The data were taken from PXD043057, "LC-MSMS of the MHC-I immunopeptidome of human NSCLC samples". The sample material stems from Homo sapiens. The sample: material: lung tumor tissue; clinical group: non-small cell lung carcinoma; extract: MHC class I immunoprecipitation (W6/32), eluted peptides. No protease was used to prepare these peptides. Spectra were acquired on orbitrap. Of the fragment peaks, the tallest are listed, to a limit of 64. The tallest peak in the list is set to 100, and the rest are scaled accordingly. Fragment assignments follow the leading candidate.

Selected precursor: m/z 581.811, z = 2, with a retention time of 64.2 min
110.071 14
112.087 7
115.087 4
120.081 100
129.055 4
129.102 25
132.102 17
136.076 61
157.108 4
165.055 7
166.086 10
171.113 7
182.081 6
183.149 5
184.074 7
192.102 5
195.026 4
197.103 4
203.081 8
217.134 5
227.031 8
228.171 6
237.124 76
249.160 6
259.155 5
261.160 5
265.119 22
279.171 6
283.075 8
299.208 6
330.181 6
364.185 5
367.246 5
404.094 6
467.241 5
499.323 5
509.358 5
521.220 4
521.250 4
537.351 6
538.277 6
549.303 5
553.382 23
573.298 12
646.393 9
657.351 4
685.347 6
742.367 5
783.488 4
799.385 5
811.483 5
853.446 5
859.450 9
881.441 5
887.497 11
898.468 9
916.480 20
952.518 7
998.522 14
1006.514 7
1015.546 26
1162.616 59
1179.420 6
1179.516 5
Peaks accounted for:
112.09 → imm R-NH3
120.08 → imm F
136.08 → imm Y
166.09 → y1
467.24 → b3
521.25 → b4-NH3
538.28 → b4
573.30 → precursor-NH3++
657.35 → a5
685.35 → b5
742.37 → b6
859.45 → y7
881.44 → b7-NH3
898.47 → b7
1006.51 → y8
1162.62 → precursor
Putative peptide: RFYAFGRVF
Confidence: confident, 99%
Mods: none
Formula: C58H79N15O11
Share of listed intensity explained: 40%
From protein: Elongation factor 2 (EEF2, P13639)
Protein positions: 409-417
Order taken from the database: none